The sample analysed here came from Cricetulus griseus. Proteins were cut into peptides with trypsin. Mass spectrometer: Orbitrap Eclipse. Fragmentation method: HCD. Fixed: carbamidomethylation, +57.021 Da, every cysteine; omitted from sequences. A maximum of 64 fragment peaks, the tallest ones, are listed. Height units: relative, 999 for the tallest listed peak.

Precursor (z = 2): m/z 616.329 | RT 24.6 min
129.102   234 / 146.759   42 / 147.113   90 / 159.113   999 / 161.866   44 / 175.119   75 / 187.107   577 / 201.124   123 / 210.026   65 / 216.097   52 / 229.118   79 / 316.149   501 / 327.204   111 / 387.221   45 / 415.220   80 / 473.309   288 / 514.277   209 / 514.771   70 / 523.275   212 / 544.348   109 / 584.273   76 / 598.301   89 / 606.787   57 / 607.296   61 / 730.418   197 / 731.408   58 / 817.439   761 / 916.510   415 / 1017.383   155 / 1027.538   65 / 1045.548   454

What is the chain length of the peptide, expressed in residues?
Residue count: 12.

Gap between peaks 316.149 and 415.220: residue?
Gap of 99.071 observed, consistent with residue mass 99.068 for valine (V).

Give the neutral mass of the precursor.
1230.643 Da, where the mass equals 2 times (m/z − 1.00728).

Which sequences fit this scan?
SVEVSDAAPTKK (very strong, 99%)

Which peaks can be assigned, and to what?
129.102 [y1-H2O], 147.113 [y1], 159.113 [a2], 187.107 [b2], 201.124 [int. VE-CO], 229.118 [int. VE], 316.149 [b3], 327.204 [int. PTK], 387.221 [a4], 415.220 [b4], 473.309 [y4], 514.277 [y10-H2O^2+], 514.771 [y10-NH3^2+], 523.275 [y10^2+], 544.348 [y5], 730.418 [y7], 817.439 [y8], 916.510 [y9], 1027.538 [y10-H2O], 1045.548 [y10]

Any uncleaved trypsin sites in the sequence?
1, on the C-terminal side of K11.

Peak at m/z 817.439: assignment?
Ion: y8. m/z: 817.439. Corresponds to the last 8 residues (SDAAPTKK), charge 1+.

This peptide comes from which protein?
Nucleolar GTP-binding protein 2 (Gnl2, G3HE17), residues 645 to 656.